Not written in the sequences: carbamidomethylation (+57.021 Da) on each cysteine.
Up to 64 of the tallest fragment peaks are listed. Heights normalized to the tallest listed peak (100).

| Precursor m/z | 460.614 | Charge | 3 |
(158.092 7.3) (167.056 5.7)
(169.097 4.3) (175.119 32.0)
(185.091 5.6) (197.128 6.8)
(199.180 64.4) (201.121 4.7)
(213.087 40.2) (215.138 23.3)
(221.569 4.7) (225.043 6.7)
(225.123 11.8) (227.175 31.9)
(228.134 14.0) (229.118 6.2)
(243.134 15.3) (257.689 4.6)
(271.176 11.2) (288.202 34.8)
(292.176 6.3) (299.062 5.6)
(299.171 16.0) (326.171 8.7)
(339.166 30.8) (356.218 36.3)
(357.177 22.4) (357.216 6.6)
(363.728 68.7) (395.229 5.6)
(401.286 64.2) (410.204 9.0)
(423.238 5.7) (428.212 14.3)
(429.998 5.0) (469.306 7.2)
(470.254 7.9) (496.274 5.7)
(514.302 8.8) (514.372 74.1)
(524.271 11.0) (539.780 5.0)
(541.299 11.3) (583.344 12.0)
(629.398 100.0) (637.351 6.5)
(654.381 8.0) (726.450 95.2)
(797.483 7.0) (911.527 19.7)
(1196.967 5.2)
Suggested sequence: LIELNAPDIIIR (near certain)
Mods: none
Formula: C63H110N16O18
Calculated mass: 1378.8184 Da
Protein's organism: Aquifex aeolicus
Neutral mass: 1378.820 Da
Residues the ladder does not order: none
Fragment annotation: 158.092 -> y1-NH3, 169.097 -> internal AP, 175.119 -> y1, 185.091 -> internal PD-CO, 199.180 -> a2, 201.121 -> internal DI-CO, 213.087 -> internal PD, 215.138 -> internal IE-CO, 225.123 -> internal IE-H2O, 227.175 -> b2, 228.134 -> internal LN, 229.118 -> internal DI, 243.134 -> internal IE, 257.689 -> y4++, 271.176 -> y2-NH3, 288.202 -> y2, 299.171 -> internal LNA, 326.171 -> internal PDI, 339.166 -> internal ELN-H2O, 356.218 -> b3, 357.177 -> internal ELN, 363.728 -> y6++, 401.286 -> y3, 428.212 -> internal ELNA, 469.306 -> b4, 514.372 -> y4, 583.344 -> b5, 629.398 -> y5, 637.351 -> b6-NH3, 654.381 -> b6, 726.450 -> y6, 797.483 -> y7, 911.527 -> y8

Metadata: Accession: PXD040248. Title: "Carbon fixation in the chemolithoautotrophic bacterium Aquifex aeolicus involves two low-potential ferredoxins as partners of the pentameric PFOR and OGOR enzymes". Taxonomy: Aquifex aeolicus. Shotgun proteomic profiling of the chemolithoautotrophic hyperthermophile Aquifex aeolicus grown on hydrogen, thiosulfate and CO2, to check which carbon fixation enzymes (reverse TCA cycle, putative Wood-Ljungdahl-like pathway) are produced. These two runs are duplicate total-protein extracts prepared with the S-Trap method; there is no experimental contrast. Digested with trypsin. The peptide ions were fragmented by HCD; the mass spectrometer was Q Exactive.